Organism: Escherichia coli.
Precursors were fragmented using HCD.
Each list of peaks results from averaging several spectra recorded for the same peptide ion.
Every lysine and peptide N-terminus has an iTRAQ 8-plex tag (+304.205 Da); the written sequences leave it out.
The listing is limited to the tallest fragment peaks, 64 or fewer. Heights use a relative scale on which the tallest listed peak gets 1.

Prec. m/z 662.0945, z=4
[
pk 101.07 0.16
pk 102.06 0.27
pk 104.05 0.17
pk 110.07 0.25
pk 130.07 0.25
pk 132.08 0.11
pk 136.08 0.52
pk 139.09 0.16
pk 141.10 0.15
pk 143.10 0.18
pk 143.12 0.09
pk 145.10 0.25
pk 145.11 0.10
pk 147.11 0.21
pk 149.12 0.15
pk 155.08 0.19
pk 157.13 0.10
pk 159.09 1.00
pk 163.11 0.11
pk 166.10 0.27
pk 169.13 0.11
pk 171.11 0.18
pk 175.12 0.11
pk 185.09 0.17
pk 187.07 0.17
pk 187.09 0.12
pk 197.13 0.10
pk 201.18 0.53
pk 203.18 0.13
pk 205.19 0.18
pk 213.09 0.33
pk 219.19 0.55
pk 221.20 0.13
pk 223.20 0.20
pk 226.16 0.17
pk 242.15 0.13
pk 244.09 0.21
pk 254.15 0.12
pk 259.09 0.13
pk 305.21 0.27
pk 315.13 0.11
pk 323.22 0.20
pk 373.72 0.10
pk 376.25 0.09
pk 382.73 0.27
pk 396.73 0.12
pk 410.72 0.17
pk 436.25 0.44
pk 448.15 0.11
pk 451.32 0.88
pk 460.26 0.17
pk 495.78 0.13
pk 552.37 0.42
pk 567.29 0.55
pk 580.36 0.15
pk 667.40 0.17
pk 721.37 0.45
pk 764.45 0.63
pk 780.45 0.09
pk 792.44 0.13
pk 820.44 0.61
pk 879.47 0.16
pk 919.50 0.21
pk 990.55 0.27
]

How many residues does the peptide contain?
Length: 19 residues.

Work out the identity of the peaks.
| m/z | ion |
|---|---|
| 159.09 | immonium W |
| 451.32 | y1 |
| 764.45 | y4 |
| 820.44 | b5 |
| 567.29 | b2 |
| 136.08 | immonium Y |
| 721.37 | b4 |
| 436.25 | b1 |
| 552.37 | y2 |
| 213.09 | int. DP |
| 305.21 | whole tag |
| 102.06 | immonium E |
| 382.73 | y4(2+) |
| 990.55 | b7 |
| 244.09 | int. GEG |
| 919.50 | b6 |
| 155.08 | int. PG |
| 171.11 | int. VA |
| 185.09 | int. DP-28 |
| 667.40 | y3 |
| 104.05 | immonium M |
| 187.07 | int. GE |
| 879.47 | y5 |
| 792.44 | a5 |
| 242.15 | int. ALG |
| 254.15 | int. PGV |
| 315.13 | int. GEGA |
| 373.72 | y4-18(2+) |
| 143.12 | int. VA-28 |

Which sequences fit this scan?
- MMPGVVALGEGAWYDPDTK | 99%

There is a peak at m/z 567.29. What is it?
m/z 567.29 is identified as b2, representing the first 2 residues (MM), charge 1+.

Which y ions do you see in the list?
y1, y2, y3, y4 and y5.